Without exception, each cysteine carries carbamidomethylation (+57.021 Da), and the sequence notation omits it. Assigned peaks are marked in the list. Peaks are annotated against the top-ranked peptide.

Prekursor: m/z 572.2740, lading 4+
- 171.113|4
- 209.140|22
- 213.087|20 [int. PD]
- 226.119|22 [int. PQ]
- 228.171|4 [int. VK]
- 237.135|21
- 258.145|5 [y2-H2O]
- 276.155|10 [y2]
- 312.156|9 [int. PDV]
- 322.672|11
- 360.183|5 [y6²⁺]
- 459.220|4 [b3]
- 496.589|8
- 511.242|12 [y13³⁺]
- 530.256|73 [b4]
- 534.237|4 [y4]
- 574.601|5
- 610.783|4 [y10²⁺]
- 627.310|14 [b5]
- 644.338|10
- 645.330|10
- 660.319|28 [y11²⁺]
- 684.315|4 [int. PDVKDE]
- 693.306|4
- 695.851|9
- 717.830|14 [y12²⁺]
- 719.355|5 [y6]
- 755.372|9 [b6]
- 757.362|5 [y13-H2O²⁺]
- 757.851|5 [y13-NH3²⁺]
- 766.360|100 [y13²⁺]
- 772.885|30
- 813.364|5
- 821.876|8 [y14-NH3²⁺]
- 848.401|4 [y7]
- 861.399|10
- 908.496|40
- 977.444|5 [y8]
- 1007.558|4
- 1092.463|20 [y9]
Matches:
#1 K(gg)TDAPQPDVKDEEGKEEEK [0.99]
Modified residues: a diglycine remnant of ubiquitin on K1 | Formula: C94H152N26O40 | Share of listed intensity explained: 67% | From protein: Calnexin (Canx, P35564) | Protein positions: 517-535 | Organism: Mus musculus | Observed mass: 2285.067 Da

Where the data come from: Sample: Mus musculus. Sample details: material: macrophages; treatment: interleukin-4; extract: K-ε-GG ubiquitin remnant peptide enrichment. The protease here was trypsin. Instrument = Q Exactive; fragmentation = HCD.